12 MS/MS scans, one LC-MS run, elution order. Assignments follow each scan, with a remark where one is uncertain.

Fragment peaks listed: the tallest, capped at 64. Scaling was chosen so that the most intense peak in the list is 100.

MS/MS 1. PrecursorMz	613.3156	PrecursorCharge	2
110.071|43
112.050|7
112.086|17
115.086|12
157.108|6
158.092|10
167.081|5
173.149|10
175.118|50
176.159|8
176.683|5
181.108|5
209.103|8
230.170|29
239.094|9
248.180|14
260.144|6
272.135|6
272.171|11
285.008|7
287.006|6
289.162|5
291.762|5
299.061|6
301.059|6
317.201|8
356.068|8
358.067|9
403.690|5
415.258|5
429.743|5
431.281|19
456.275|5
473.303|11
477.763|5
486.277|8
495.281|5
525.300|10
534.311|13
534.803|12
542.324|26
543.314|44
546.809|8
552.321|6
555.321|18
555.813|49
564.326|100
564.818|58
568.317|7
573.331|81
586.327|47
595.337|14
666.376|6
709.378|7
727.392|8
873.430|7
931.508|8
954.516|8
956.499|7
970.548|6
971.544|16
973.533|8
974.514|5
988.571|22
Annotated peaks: y1 175.118; y2 289.162; y5 586.327; b1 317.201; b2 473.303; y1-H2O 157.108; y1-NH3 158.092; y2-NH3 272.135; y5-H2O 568.317; b2-NH3 456.275; b3-H3PO4 542.324; b5-H2O^2 403.690; precursor-H3PO4^2 564.326; immonium R-NH3 112.086; intact tag 230.170
Peptide: (+229.16)-SRS(+79.97)PSLNR [secure]
Mods: a TMT 6/10/11-plex tag on the N-terminus and phosphorylation on S3
Elemental formula: C44[13C]4H86N16[15N]O18P
Observed mass: 1224.617 Da
Residues whose order the peaks leave open: P4-L6

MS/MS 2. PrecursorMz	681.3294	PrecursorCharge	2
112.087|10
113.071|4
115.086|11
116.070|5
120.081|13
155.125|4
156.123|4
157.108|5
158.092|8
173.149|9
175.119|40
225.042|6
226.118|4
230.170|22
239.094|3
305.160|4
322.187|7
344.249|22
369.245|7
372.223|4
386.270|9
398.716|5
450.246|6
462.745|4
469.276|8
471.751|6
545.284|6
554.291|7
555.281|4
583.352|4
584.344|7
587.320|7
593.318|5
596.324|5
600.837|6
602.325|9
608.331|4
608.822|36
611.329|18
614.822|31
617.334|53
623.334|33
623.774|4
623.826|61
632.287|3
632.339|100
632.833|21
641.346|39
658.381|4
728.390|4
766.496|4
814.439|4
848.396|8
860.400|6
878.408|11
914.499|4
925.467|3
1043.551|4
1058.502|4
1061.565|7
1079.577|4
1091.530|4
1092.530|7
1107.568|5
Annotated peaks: y1 175.119; y2 322.187; y3 450.246; b1 386.270; b4 658.381; y1-H2O 157.108; y1-NH3 158.092; y2-NH3 305.160; y8-H3PO4 878.408; b3-H2O 583.352; b5-NH3 728.390; b6-H3PO4 814.439; b7-H3PO4^2 471.751; b8-H3PO4^2 545.284; precursor-H3PO4^2 632.339; immonium R-NH3 112.087; immonium F 120.081; intact tag 230.170
Peptide: (+229.16)-RSQGSS(+79.97)QFR [probable]; alternatively (+229.16)-RSQGS(+79.97)SQFR [outside chance]
The peaks do not settle the modification site.
Mods: a TMT 6/10/11-plex tag on the N-terminus and phosphorylation on S6
Elemental formula: C50[13C]4H90N18[15N]O20P
Observed mass: 1360.644 Da
Residues whose order the peaks leave open: S2-G4, S5-S6

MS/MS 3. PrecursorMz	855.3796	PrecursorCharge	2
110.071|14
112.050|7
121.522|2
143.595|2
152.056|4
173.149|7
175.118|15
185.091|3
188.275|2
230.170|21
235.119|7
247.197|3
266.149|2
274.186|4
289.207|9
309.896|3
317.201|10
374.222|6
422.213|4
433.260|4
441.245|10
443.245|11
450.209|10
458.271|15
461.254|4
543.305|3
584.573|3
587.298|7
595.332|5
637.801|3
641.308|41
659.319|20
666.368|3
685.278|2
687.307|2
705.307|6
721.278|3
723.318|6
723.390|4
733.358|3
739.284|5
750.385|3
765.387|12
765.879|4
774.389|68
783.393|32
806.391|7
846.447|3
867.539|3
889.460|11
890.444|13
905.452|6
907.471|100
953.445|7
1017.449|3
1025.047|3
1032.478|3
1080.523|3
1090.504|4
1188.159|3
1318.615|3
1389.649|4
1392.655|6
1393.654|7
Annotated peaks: y1 175.118; y2 274.186; y4 458.271; y5 595.332; y6 666.368; y7 723.390; y9 907.471; b1 317.201; b2 374.222; y4-NH3 441.245; y9-H2O 889.460; y9-NH3 890.444; b3-H3PO4 443.245; b5-H3PO4 705.307; b5-CH4SO 739.284; b9-H3PO4 1017.449; a1 289.207; precursor-H3PO4^2 806.391; int. PS 185.091; int. HP 235.119; int. PSGAH 450.209; immonium H 110.071; intact tag 230.170
Peptide: (+229.16)-SGS(+79.97)M(+15.99)DPSGAHPSVR [secure]
Mods: a TMT 6/10/11-plex tag on the N-terminus, phosphorylation on S3 and oxidation on M4
Elemental formula: C63[13C]4H110N20[15N]O27PS
Observed mass: 1708.745 Da
Residues whose order the peaks leave open: S3-D5, P6-S7, P11-S12

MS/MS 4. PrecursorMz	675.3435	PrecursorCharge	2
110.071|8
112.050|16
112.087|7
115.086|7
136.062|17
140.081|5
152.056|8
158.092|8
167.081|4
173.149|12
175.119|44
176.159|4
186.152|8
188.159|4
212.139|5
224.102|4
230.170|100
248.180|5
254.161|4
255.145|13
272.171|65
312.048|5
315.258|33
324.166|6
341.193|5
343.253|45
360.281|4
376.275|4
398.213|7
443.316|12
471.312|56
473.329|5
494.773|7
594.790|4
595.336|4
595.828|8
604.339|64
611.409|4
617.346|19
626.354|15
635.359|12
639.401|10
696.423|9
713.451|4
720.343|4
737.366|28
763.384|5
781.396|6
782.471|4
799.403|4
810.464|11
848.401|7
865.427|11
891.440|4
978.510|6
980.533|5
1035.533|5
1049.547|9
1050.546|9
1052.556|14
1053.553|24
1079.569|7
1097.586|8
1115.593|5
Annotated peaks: y1 175.119; y2 272.171; b1 343.253; b2 471.312; b4 639.401; b5 696.423; b6 810.464; y1-NH3 158.092; y2-H2O 254.161; y2-NH3 255.145; y3-H3PO4 341.193; y8-H3PO4 781.396; b8-H3PO4 980.533; a1 315.258; a2 443.316; a4 611.409; a6 782.471; precursor-H3PO4^2 626.354; immonium R-NH3 112.087; intact tag 230.170
Peptide: (+229.16)-IQPAGNTS(+79.97)PR [secure]
Mods: a TMT 6/10/11-plex tag on the N-terminus and phosphorylation on S8
Elemental formula: C51[13C]4H94N16[15N]O20P
Observed mass: 1348.672 Da
Residues whose order the peaks leave open: P3-A4, T7-S8

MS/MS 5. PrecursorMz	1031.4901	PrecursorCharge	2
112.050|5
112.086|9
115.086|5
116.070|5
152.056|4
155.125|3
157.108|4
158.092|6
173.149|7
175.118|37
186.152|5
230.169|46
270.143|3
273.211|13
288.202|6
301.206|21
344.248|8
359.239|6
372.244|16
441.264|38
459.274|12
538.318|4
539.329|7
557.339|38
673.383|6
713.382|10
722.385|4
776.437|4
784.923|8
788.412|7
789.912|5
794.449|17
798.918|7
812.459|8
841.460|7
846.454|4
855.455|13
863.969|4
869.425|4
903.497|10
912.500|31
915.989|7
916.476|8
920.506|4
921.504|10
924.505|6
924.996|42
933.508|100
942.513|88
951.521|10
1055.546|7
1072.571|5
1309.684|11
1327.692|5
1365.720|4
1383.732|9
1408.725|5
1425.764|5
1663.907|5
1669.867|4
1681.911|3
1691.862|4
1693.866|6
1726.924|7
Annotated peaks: y1 175.118; y2 288.202; y3 359.239; y5 557.339; b1 301.206; b2 372.244; y1-H2O 157.108; y1-NH3 158.092; y5-H2O 539.329; y8-H3PO4 794.449; y13-H3PO4 1425.764; y13-H3PO4^2 713.382; b3-H3PO4 441.264; b4-H3PO4 538.318; b6-H3PO4 788.412; b7-H3PO4 916.476; b8-H3PO4 1072.571; a1 273.211; a2 344.248; int. PTA 270.143; immonium R-NH3 112.086; intact tag 230.169
Peptide: (+229.16)-AAS(+79.97)PYSQRPAS(+79.97)PTAIR [probable]; alternatively (+229.16)-AAS(+79.97)PYSQRPASPT(+79.97)AIR [outside chance]
The peaks do not settle the modification site.
Mods: a TMT 6/10/11-plex tag on the N-terminus, phosphorylation on S3 and phosphorylation on S11
Elemental formula: C80[13C]4H139N24[15N]O31P2
Observed mass: 2060.966 Da
Residues whose order the peaks leave open: S3-S11, P12-T13

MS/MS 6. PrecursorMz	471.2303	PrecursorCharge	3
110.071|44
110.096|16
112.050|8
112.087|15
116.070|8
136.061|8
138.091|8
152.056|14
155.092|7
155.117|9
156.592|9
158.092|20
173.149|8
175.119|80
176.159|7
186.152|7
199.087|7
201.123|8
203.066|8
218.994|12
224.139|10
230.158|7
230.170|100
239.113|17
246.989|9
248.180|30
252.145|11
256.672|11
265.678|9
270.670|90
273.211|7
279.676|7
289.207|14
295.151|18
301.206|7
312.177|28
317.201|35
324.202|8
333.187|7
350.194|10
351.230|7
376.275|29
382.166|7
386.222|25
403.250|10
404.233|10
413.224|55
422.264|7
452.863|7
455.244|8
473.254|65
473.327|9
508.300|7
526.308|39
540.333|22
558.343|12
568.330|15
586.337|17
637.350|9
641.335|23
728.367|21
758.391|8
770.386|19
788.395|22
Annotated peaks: y1 175.119; y2 312.177; y2^2 156.592; y3 413.224; y4 526.308; y5 641.335; y6 728.367; b1 317.201; b2 404.233; y1-NH3 158.092; y2-NH3 295.151; y4-H2O 508.300; b2-H2O 386.222; b3-H3PO4 473.254; b4-H3PO4 586.337; b6-H3PO4 788.395; a1 289.207; int. LS 201.123; int. SD 203.066; int. TH 239.113; immonium H 110.071; immonium R-NH3 112.087; intact tag 230.170
Peptide: (+229.16)-SSS(+79.97)LSDLTHR [probable]; alternatively (+229.16)-SS(+79.97)SLSDLTHR [outside chance]
The peaks do not settle the modification site.
Mods: a TMT 6/10/11-plex tag on the N-terminus and phosphorylation on S3
Elemental formula: C52[13C]4H96N16[15N]O23P
Observed mass: 1410.669 Da
Residues whose order the peaks leave open: S3-L4

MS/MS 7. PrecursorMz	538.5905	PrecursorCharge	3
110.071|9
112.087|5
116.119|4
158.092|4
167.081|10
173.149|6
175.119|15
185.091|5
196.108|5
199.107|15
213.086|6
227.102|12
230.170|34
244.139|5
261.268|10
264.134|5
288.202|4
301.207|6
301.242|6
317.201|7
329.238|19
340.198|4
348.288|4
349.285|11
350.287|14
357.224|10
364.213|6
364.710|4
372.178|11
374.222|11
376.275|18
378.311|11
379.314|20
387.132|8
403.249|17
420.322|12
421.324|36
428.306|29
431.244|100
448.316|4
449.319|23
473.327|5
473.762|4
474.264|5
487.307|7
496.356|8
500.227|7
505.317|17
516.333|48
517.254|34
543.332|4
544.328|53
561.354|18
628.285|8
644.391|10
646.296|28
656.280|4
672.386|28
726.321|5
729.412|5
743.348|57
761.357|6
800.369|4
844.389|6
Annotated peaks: y1 175.119; b1 317.201; b2 374.222; b3 431.244; b4 544.328; b5 672.386; y1-NH3 158.092; y2-H3PO4 244.139; y3-H3PO4 357.224; y4-H3PO4 517.254; y5-H3PO4 646.296; y6-H3PO4 743.348; y6-H3PO4^2 372.178; y7-H3PO4 844.389; a3 403.249; a4 516.333; a5 644.391; int. TP 199.107; int. PE 227.102; int. PEC(+57.02) 387.132; immonium R-NH3 112.087; intact tag 230.170
Peptide: (+229.16)-SGGLQTPEC(+57.02)LS(+79.97)R [secure]
Mods: a TMT 6/10/11-plex tag on the N-terminus, carbamidomethylation on C9 and phosphorylation on S11
Elemental formula: C60[13C]4H110N18[15N]O25PS
Observed mass: 1612.750 Da
Residues whose order the peaks leave open: T6-S11

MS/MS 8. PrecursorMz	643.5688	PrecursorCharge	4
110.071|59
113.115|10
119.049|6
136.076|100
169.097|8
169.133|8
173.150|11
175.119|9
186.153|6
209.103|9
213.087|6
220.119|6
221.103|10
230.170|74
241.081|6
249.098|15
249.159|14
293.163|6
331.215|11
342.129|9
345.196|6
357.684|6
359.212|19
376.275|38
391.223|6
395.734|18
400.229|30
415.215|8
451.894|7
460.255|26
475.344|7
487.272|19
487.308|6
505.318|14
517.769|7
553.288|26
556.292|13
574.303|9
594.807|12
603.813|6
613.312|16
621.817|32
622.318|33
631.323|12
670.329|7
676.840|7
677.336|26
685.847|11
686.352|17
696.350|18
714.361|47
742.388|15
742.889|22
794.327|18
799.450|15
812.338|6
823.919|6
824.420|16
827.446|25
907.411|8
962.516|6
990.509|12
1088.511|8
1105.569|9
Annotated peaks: y1 376.275; y2 505.318; y3^2 331.215; y4^2 395.734; y5^2 460.255; y6^2 517.769; y7 1105.569; y7^2 553.288; y8^2 621.817; y9^2 685.847; y10^2 742.388; y11^2 823.919; b1 359.212; b2 487.272; b3 574.303; b4 631.323; b5 812.338; y2-H2O 487.308; y9-H2O^2 676.840; y9-NH3^2 677.336; b3-H2O 556.292; b4-H2O 613.312; b5-H3PO4 714.361; b5-H2O 794.327; b6-H3PO4 827.446; b6-H2O 907.411; b7-H3PO4 990.509; int. HA 209.103; immonium H 110.071; immonium Y 136.076; intact tag 230.170; y8^2+i 622.318; y9^2+i 686.352; y10^2+i 742.889
Peptide: (+229.16)-EQSGT(+79.97)IYLQHADEEREK(+229.16) [favoured]; alternatively (+229.16)-EQS(+79.97)GTIYLQHADEEREK(+229.16) [outside chance]
The peaks do not settle the modification site.
Observed mass: 2570.246 Da

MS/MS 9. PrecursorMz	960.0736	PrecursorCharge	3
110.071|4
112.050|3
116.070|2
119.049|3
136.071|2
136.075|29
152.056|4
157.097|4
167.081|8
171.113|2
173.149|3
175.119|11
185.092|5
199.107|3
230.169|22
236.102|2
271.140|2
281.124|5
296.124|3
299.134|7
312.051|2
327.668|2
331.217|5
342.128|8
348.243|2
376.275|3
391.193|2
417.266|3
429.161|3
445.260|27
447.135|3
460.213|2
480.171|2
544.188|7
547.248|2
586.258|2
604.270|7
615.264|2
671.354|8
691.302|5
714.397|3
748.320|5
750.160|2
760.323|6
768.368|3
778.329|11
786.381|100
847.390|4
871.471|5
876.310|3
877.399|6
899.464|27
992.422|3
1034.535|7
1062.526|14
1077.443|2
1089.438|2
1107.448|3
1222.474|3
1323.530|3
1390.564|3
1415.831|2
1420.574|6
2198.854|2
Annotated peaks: y1 175.119; y3 391.193; y8 876.310; b1 331.217; b2 445.260; b4 671.354; b5 786.381; b6 899.464; b7 1062.526; y4-H3PO4 460.213; y5-H3PO4 547.248; y6-H3PO4 604.270; y7-H3PO4 691.302; y8-H3PO4 778.329; y9-H3PO4 877.399; y10-H3PO4 992.422; y11-H3PO4 1107.448; y12-H3PO4 1222.474; y13-H3PO4 1323.530; y14-H3PO4 1420.574; b5-H2O 768.368; a2 417.266; a6 871.471; a7 1034.535; int. PS-CO 157.097; int. PS-H2O 167.081; int. PT-CO 171.113; int. PS 185.092; int. PT 199.107; int. PSN-H2O 281.124; int. PSN 299.134; int. PED 342.128; int. PTDD 429.161; int. TDDD 447.135; int. PTDDD 544.188; immonium Y 136.075; intact tag 230.169
Peptide: (+229.16)-TNPEDIYPSNPTDDDVSSGSS(+79.97)SER [favoured]; alternatively (+229.16)-TNPEDIYPSNPTDDDVSSGS(+79.97)SSER [outside chance]
The peaks do not settle the modification site.
Observed mass: 2877.199 Da

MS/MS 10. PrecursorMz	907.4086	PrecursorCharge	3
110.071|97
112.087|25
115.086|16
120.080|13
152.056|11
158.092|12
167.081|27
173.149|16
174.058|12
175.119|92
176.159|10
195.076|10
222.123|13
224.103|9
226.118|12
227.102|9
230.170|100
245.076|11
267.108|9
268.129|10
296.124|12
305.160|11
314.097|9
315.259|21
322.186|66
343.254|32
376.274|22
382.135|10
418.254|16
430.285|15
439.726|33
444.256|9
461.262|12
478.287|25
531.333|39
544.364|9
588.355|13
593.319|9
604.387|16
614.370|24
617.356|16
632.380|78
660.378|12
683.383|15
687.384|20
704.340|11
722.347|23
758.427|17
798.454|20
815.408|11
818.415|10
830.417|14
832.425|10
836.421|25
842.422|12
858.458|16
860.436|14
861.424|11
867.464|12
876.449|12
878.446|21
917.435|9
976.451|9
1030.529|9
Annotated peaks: y1 175.119; y3 478.287; y4 593.319; y7 878.446; y7^2 439.726; b1 343.254; b2 430.285; b3 531.333; b4 632.380; y1-NH3 158.092; y3-NH3 461.262; y5-H2O 704.340; y7-H2O 860.436; y7-NH3 861.424; y8-NH3 976.451; b4-H2O 614.370; b6-H3PO4 798.454; a1 315.259; a4 604.387; int. ED 245.076; int. HE 267.108; int. HED 382.135; immonium H 110.071; immonium R-NH3 112.087; immonium F 120.080; intact tag 230.170
Peptide: (+229.16)-LSTTPS(+79.97)PTS(+79.97)SLHEDGVEDFRR [outside chance]; alternatively (+229.16)-LSTTPS(+79.97)PTSS(+79.97)LHEDGVEDFRR [outside chance]; alternatively (+229.16)-LSTTPS(+79.97)PT(+79.97)SSLHEDGVEDFRR [outside chance]
The peaks do not settle the modification site.
Observed mass: 2719.204 Da

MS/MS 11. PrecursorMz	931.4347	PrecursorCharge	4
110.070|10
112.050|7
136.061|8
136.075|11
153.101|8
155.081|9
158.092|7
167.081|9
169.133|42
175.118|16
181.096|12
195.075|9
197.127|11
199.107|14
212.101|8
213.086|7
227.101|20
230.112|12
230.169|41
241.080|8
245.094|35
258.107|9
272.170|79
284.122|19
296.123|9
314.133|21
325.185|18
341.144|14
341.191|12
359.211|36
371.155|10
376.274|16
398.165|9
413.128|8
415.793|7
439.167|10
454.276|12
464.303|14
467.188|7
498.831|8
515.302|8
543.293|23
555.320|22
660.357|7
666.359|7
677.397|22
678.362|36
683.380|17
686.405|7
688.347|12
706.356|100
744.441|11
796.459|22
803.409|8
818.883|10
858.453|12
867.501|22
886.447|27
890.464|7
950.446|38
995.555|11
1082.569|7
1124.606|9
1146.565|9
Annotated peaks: y1 175.118; y2 272.170; y3 439.167; b1 359.211; b3 543.293; b4 706.356; b5 803.409; b6 950.446; b8 1146.565; y1-NH3 158.092; y3-H3PO4 341.191; y4-H3PO4 454.276; y5-H3PO4 555.320; y6-H3PO4 683.380; y7-H3PO4 796.459; y8-H3PO4 867.501; y9-H3PO4 995.555; y10-H3PO4 1124.606; b4-H2O 688.347; b6-CH4SO 886.447; b8-CH4SO 1082.569; a3 515.302; a4 678.362; int. PG 155.081; int. PV-CO 169.133; int. PV 197.127; int. PE-CO 199.107; int. TQ-H2O 212.101; int. PE 227.101; int. TQ 230.112; int. PM(+15.99) 245.094; int. QE 258.107; int. PGE 284.122; int. PES-H2O 296.123; int. PES 314.133; int. PVQ 325.185; int. ESPG 371.155; int. PGEN 398.165; immonium Y 136.075; intact tag 230.169
Peptide: (+229.16)-EPSYPM(+15.99)PVQETQAPESPGENSEQALQTLS(+79.97)PR [secure]
Mods: a TMT 6/10/11-plex tag on the N-terminus, oxidation on M6 and phosphorylation on S29
Elemental formula: C152[13C]4H246N40[15N]O60PS
Observed mass: 3721.710 Da
Residues whose order the peaks leave open: P2-S3, P7-V8, Q9-L28

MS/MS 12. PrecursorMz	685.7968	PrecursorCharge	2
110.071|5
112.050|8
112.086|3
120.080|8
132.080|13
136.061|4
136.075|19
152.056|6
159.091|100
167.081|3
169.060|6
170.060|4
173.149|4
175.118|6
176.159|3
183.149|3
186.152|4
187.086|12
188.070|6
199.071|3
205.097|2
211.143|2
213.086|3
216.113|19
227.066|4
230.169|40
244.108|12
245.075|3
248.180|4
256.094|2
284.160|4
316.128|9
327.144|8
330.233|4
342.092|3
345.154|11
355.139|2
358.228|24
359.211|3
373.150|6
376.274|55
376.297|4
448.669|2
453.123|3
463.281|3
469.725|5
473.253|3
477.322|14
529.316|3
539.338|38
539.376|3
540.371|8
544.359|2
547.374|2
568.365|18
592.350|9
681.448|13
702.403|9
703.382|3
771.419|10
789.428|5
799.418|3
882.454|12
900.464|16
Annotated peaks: y1 376.274; y2 539.338; y3 702.403; b3 373.150; y4-H3PO4 771.419; y5-H3PO4 900.464; b2-H2O 169.060; b3-H2O 355.139; a3 345.154; int. GW-CO 216.113; int. GW 244.108; int. WE 316.128; immonium Y 136.075; immonium W 159.091; intact tag 230.169
Peptide: (+42.01)-SGWES(+79.97)YYK(+229.16) [probable]; alternatively (+42.01)-S(+79.97)GWESYYK(+229.16) [outside chance]
The peaks do not settle the modification site.
Mods: acetylation on the N-terminus, phosphorylation on S5 and a TMT 6/10/11-plex tag on K8
Elemental formula: C58[13C]4H85N11[15N]O21P
Observed mass: 1369.579 Da
Residues whose order the peaks leave open: S1-W3, E4-S5

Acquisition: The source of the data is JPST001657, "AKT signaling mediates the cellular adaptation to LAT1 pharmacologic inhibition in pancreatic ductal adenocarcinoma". Biological source: Homo sapiens. The protein sample was treated with trypsin for digestion. Instrument for these spectra: Q Exactive.